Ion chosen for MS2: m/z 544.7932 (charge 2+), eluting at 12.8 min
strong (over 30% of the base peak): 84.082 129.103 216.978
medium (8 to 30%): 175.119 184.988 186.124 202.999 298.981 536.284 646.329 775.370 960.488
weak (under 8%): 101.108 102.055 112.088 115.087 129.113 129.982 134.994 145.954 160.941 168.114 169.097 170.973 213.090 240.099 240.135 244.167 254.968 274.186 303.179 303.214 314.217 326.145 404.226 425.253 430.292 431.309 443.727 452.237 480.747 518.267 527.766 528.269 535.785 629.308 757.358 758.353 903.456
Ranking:
1) KGKEQNTQR (99%)
Theoretical neutral mass: 1087.5734 Da
Mass error: -1.4 ppm
Cleavages seen: 8 of 8
Taxon: Homo sapiens
Identified fragments: y1 = 175.119, y2 = 303.179, y3 = 404.226, y4 = 518.267, y5 = 646.329, y6 = 775.370, y7 = 903.456, y7^2+ = 452.237, y8 = 960.488, y8^2+ = 480.747, b2 = 186.124, b3 = 314.217, y5-17 = 629.308, y6-18 = 757.358, y6-17 = 758.353, y7-17^2+ = 443.727, b2-18 = 168.114, b2-17 = 169.097, b4-18 = 425.253, a1 = 101.108, parent-18^2+ = 535.785, parent-17^2+ = 536.284, immonium K-17 = 84.082, immonium E = 102.055, immonium R-17 = 112.088, immonium R = 129.113

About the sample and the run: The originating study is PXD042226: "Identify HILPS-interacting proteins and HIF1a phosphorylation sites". The sample originates from Homo sapiens. The sample: material: in vitro kinase reaction (recombinant GST-HIF1a); treatment: kinase: PLK1 K82R (kinase-dead control). Digestion enzyme: trypsin. How were the spectra acquired? On Q Exactive, using HCD.